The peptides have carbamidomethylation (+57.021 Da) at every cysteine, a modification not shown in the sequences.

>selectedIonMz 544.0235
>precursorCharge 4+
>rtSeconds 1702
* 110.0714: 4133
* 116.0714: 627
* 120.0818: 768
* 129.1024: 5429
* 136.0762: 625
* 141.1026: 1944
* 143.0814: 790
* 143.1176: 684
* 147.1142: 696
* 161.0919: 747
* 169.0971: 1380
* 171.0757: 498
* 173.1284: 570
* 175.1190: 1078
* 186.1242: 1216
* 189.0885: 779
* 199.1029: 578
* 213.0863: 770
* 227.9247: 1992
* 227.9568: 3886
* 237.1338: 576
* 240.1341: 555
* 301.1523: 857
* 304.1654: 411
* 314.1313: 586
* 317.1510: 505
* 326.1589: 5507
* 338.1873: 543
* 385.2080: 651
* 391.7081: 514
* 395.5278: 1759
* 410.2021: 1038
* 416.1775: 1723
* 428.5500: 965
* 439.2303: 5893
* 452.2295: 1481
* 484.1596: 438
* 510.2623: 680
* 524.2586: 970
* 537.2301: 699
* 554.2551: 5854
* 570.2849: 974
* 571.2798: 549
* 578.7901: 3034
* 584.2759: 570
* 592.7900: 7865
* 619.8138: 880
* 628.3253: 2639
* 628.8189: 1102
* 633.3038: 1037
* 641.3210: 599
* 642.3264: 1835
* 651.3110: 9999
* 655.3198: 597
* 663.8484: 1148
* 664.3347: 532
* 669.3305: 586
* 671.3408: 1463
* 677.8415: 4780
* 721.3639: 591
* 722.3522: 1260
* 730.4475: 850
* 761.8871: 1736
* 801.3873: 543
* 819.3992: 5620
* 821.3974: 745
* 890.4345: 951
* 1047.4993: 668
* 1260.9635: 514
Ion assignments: 175.1190 is y1+ +R; 338.1873 is y2+ +Y; 439.2303 is y3+ +T; 554.2551 is y4+ +D; 651.3110 is y5+ +P; 326.1589 is y5++; 722.3522 is y6+ +A; 819.3992 is y7+ +P; 410.2021 is y7++; 890.4345 is y8+ +A; 186.1242 is b2+ +GK; 301.1523 is b3+ +D; 416.1775 is b4+ +D; 1047.4993 is b9+; 524.2586 is b9++; 592.7900 is b10++ +H; 395.5278 is b10+++; 642.3264 is b11++ +V; 428.5500 is b11+++; 677.8415 is b12++ +A; 452.2295 is b12+++; 761.8871 is b14++ +PA; 537.2301 is y4-NH3+; 633.3038 is y5-H2O+; 317.1510 is y5-H2O++; 169.0971 is b2-NH3+; 584.2759 is b10-NH3++; 669.3305 is b12-NH3++; 213.0863 is int(PD); 237.1338 is int(VH); 240.1341 is int(APA); 110.0714 is Imm-H; 120.0818 is Imm-F; 136.0762 is Imm-Y
Best hit: GKDDQKEFVHVAPAPDTYR
P(correct): 99%
Modifications: none | Formula: C96H145N27O31 | Calculated monoisotopic mass: 2172.0600 Da | Precursor error: +2.3 ppm | Intensity explained: 66% | Bond coverage: 13 of 18 | Neutral mass: 2172.065 Da

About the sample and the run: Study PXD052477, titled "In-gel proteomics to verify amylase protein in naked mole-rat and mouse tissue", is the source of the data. Species in the dataset: Mus musculus and Heterocephalus glaber. Recorded for this sample: extract: in-gel tryptic digest. The digest was prepared with trypsin. Peptides were fragmented with HCD and the spectra were recorded on Orbitrap Exploris 480.